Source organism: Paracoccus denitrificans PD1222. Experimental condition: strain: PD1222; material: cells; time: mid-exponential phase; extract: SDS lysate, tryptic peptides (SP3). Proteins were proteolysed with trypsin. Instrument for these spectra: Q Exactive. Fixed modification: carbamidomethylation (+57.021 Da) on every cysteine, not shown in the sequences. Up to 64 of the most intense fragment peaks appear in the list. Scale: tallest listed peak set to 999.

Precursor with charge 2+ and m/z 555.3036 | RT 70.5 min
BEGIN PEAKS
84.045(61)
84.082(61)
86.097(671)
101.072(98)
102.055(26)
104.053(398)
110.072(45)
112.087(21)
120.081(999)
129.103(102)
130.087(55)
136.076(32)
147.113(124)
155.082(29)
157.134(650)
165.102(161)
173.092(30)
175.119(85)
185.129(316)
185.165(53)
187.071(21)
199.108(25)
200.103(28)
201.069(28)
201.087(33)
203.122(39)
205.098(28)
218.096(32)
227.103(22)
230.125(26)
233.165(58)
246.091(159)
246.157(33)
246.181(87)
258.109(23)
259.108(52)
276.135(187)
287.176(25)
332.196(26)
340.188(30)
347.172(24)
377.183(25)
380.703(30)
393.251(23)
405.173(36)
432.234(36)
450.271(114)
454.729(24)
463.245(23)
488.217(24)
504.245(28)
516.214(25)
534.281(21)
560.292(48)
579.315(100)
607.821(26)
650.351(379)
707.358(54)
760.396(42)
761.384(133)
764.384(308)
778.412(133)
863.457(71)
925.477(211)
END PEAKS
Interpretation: ALFQAEGFVK [99%]
Modified residues: none
Formula: C53H80N12O14
Theoretical neutral mass: 1108.5917 Da
Share of listed intensity explained: 70%
Bond coverage: 8 of 9
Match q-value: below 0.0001
Protein: Dihydrolipoyl dehydrogenase (Pden_0551, A1AZG9)
Location: 387-396
Protein's organism: Paracoccus denitrificans
Marked peaks: 120.081 is imm(F), 86.097 is imm(L/I), 157.134 is a2, 650.351 is y6, 185.129 is b2, 925.477 is y8, 276.135 is FQ internal, 761.384 is y7-NH3, 778.412 is y7, 147.113 is y1, 450.271 is y4, 129.103 is y1-H2O, 579.315 is y5, 101.072 is imm(Q), 246.181 is y2, 84.082 is imm(K-NH3), 84.045 is imm(E-H2O), 130.087 is y1-NH3, 760.396 is y7-H2O, 201.087 is AE internal, 173.092 is AE-CO internal, 380.703 is y7-H2O++, 205.098 is GF internal, 200.103 is QA internal, 332.196 is b3, 102.055 is imm(E), 347.172 is FQA internal, 454.729 is y8-NH3++, 258.109 is AEG internal, 463.245 is y8++, 393.251 is y3, 187.071 is EG internal